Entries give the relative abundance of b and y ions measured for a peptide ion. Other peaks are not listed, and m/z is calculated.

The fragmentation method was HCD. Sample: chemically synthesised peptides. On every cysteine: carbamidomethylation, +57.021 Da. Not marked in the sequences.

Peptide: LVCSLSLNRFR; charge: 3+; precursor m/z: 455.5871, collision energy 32
175.119	7	y1
213.160	5	b2
322.187	2	y2
396.727	4	y6++
453.269	5	y7++
496.785	18	y8++
522.287	1	b9++
576.801	100	y9++
626.335	26	y10++
792.448	1	y6

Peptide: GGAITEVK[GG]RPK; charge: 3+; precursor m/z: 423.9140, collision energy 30
115.050	11	b2
147.113	2	y1
186.087	10	b3
244.166	6	y2
321.706	1	y4++
371.240	12	y5++
400.267	6	y3
435.761	12	y6++
486.285	100	y7++
542.827	42	y8++
578.346	16	y9++
606.857	2	y10++
642.405	16	y4
741.473	16	y5
870.516	11	y6
971.563	13	y7

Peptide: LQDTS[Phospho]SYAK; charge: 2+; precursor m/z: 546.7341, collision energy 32
147.113	66	y1
218.150	41	y2
242.150	100	b2
357.177	16	b3
381.213	30	y3
468.245	47	y4
851.318	73	y7

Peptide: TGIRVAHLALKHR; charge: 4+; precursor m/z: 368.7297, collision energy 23
156.593	10	y2++
159.076	4	b2
175.119	13	y1
220.640	1	y3++
277.182	2	y4++
292.184	5	y7+++
312.178	14	y2
312.701	5	y5++
368.217	10	b7++
400.919	5	y10+++
424.759	5	b8++
433.267	5	b12+++
437.772	9	y7++
438.614	27	y11+++
440.273	5	y3
457.621	100	y12+++
460.277	11	b9++
473.291	2	y8++
516.819	2	b10++
553.357	4	y4
598.367	2	b6
624.394	5	y5
735.426	1	b7

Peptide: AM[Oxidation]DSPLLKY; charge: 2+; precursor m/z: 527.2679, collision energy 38
182.081	32	y1
219.080	36	b2
310.176	100	y2
317.202	4	y5++
334.107	18	b3
421.139	16	b4
423.260	26	y3
518.192	7	b5
536.344	5	y4
631.276	7	b6
633.397	38	y5
720.429	14	y6
744.360	2	b7
835.456	18	y7
982.491	2	y8

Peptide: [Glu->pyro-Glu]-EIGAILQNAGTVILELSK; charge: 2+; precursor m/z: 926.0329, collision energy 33
147.113	5	y1
225.123	4	b2
234.145	12	y2
282.145	20	b3
347.229	14	y3
353.182	100	b4
466.266	51	b5
476.271	12	y4
579.350	14	b6
589.356	16	y5
702.440	15	y6
801.508	5	y7
821.452	4	b8
892.489	13	b9
902.556	4	y8
959.577	21	y9
1030.614	16	y10
1144.657	28	y11
1272.716	20	y12
1385.800	21	y13

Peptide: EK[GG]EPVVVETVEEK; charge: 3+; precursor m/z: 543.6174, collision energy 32
147.113	20	y1
276.155	22	y2
372.188	14	b2
398.714	2	b6++
405.198	19	y3
417.216	3	y7++
501.230	20	b3
504.266	22	y4
598.283	5	b4
605.314	68	y5
697.352	64	b5
734.357	100	y6
750.401	5	y12++
796.420	50	b6
833.425	83	y7
895.488	5	b7
932.494	26	y8